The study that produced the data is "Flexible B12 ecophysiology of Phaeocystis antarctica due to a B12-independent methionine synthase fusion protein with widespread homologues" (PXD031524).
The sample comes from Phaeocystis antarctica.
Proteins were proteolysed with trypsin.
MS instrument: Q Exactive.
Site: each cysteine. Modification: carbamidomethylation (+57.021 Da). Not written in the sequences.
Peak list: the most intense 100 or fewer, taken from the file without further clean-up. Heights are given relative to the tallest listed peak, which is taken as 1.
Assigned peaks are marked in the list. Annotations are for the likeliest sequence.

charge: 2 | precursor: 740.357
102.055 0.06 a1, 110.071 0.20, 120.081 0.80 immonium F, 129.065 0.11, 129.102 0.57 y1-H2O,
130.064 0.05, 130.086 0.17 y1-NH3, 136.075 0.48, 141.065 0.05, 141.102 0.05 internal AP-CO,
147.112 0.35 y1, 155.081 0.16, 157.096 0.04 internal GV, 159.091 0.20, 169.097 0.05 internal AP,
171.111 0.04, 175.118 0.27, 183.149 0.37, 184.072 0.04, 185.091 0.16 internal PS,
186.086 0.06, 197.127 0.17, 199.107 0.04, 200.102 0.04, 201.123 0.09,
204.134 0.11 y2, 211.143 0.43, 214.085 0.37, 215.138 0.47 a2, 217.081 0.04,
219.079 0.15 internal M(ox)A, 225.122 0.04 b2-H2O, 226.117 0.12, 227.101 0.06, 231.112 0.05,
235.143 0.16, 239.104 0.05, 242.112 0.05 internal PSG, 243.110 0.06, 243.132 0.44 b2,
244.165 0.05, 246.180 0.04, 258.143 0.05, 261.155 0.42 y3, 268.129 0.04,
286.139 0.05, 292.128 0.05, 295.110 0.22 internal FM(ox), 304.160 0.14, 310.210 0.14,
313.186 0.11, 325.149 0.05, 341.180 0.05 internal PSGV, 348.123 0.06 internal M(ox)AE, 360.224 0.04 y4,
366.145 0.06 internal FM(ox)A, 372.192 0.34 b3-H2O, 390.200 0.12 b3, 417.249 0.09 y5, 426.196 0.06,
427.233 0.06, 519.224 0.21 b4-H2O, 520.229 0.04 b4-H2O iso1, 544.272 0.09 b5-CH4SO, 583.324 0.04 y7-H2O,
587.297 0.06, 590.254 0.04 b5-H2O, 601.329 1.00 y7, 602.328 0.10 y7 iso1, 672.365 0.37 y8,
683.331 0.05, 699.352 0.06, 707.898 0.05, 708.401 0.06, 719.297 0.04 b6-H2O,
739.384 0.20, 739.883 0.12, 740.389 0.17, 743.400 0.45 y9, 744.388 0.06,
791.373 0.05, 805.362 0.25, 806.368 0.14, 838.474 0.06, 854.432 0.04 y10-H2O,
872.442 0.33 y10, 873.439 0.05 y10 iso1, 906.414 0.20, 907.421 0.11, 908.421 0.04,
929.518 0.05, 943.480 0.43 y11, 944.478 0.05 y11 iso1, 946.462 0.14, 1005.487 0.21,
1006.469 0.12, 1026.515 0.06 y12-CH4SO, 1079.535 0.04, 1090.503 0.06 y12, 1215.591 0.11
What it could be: {"ELFM(ox)AEAAPSGVGGK": "confident"}
PTMs: oxidation on M4
Elemental formula: C64H102N16O22S
Protein match: Myosin motor domain-containing protein (PANT1444_LOCUS8416, A0A7S0HLT6)
Neutral mass: 1478.699 Da
Stretches of unproven order: E1-L2, P9-S10